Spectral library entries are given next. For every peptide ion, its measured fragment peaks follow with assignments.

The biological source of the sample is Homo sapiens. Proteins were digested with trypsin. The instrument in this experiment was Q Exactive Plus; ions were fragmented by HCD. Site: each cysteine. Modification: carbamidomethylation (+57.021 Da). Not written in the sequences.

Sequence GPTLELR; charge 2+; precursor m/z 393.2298
> 110.07|5
> 116.07|5
> 120.08|5
> 127.09|73 <a2>
> 129.10|13
> 130.09|5
> 136.08|6
> 147.11|9
> 155.08|37 <b2>
> 158.09|13 <y1-17>
> 169.13|16
> 171.11|5 <int. PT-28>
> 175.12|40 <y1>
> 181.10|5 <int. PT-18>
> 183.11|8
> 187.14|18 <int. TL-28>
> 197.13|14 <int. TL-18>
> 199.11|5 <int. PT>
> 201.12|6
> 210.12|7
> 211.11|7
> 215.14|12 <int. TL>
> 238.12|9 <b3-18>
> 243.13|8 <int. LE>
> 256.13|13 <b3>
> 265.67|6 <y4^2>
> 271.18|10 <y2-17>
> 272.17|6
> 288.20|71 <y2>
> 341.22|12
> 364.72|7 <y6^2>
> 382.21|4
> 399.23|7 <y3-18>
> 417.24|52 <y3>
> 530.33|68 <y4>
> 587.35|6
> 613.37|8 <y5-18>
> 631.38|100 <y5>
> 641.36|13
> 698.38|7
Match confidence: 99%

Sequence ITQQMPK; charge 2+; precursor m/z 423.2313
> 101.07|17 <Q immonium>
> 110.07|17
> 120.08|10
> 126.05|6
> 129.10|53 <y1-18>
> 130.09|15 <y1-17>
> 136.08|8
> 142.12|27
> 147.11|27 <y1>
> 152.11|6
> 157.13|8
> 169.13|7
> 175.12|10
> 187.14|52 <a2>
> 197.13|6 <b2-18>
> 215.14|18 <b2>
> 226.15|17 <y2-18>
> 230.11|20 <int. TQ>
> 239.11|10
> 240.10|12
> 244.16|75 <y2>
> 257.12|15 <int. QQ>
> 358.17|44 <y6-17^2>
> 363.83|10
> 370.15|11
> 375.21|25 <y3>
> 388.16|12 <int. QQM>
> 485.25|8 <y4-18>
> 486.24|13 <y4-17>
> 489.21|14 <int. TQQM>
> 503.27|19 <y4>
> 520.80|10
> 613.31|18
> 614.30|37 <y5-17>
> 631.32|31 <y5>
> 660.38|11
> 714.35|8 <y6-18>
> 731.42|8
> 732.37|100 <y6>
> 742.35|7
Match confidence: 99%

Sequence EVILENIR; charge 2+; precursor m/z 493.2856
> 102.06|25 <a1>
> 110.07|14
> 120.08|87
> 129.10|38
> 130.09|17
> 136.08|23
> 141.07|15
> 147.11|27
> 150.07|20
> 159.08|25
> 166.09|18
> 173.13|37
> 175.12|61 <y1>
> 178.06|20
> 183.11|37
> 187.07|16
> 187.11|39
> 199.18|25
> 201.12|100 <a2>
> 204.13|26
> 217.14|19
> 229.12|36 <b2>
> 245.13|18
> 249.13|17
> 294.18|13
> 304.16|15
> 307.10|17
> 322.19|17
> 336.22|26
> 402.24|29 <y3>
> 429.26|13
> 433.20|13
> 513.28|12 <y4-18>
> 531.29|93 <y4>
> 546.29|30
> 644.37|82 <y5>
> 693.35|18
> 708.39|15
> 757.45|87 <y6>
> 807.44|15
Match confidence: 95%

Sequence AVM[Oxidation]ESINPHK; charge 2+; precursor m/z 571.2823
> 101.07|24
> 110.07|100 <H immonium>
> 129.10|83 <y1-18>
> 130.09|36 <y1-17>
> 136.08|44
> 143.12|90 <a2>
> 147.11|50 <y1>
> 171.11|46 <b2>
> 175.12|70
> 197.13|24
> 226.12|25
> 235.12|21 <int. PH>
> 249.10|29
> 266.12|20
> 272.17|21
> 277.08|19 <int. M[Oxidation]E>
> 280.15|58
> 284.17|24 <y2>
> 304.16|19
> 318.15|19 <b3>
> 328.68|27
> 339.17|19
> 363.20|21
> 381.22|56 <y3>
> 432.22|31
> 444.24|23
> 445.22|26
> 454.23|19 <y8-64^2>
> 462.24|34
> 486.23|23 <y8^2>
> 516.29|21
> 559.30|50
> 562.77|22 <precursor-17^2>
> 674.36|23
> 695.39|35 <y6>
> 758.39|44
> 824.42|49 <y7>
> 907.46|31 <y8-64>
> 971.46|28 <y8>
> 1054.53|21
Match confidence: 90%

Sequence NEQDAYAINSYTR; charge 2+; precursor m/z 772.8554
> 101.07|30 <Q immonium>
> 102.06|24 <E immonium>
> 129.10|31
> 136.08|39 <Y immonium>
> 147.11|21
> 175.12|64 <y1>
> 181.06|14
> 199.07|22
> 216.10|50 <a2>
> 226.08|29 <b2-18>
> 240.10|16
> 241.08|12
> 244.09|58 <b2>
> 276.17|14 <y2>
> 282.14|14
> 290.15|12
> 312.18|16
> 315.13|14 <int. QDA>
> 338.10|13
> 355.12|25 <b3-17>
> 372.15|20 <b3>
> 373.21|20
> 374.21|21
> 383.12|19
> 411.25|19
> 439.23|13 <y3>
> 461.17|12
> 487.18|15 <b4>
> 526.26|38 <y4>
> 640.30|74 <y5>
> 708.42|19
> 753.39|63 <y6>
> 756.37|11
> 765.44|18
> 824.43|100 <y7>
> 852.47|22
> 987.49|93 <y8>
> 1058.53|65 <y9>
> 1173.55|70 <y10>
> 1301.61|25 <y11>
Match confidence: 99%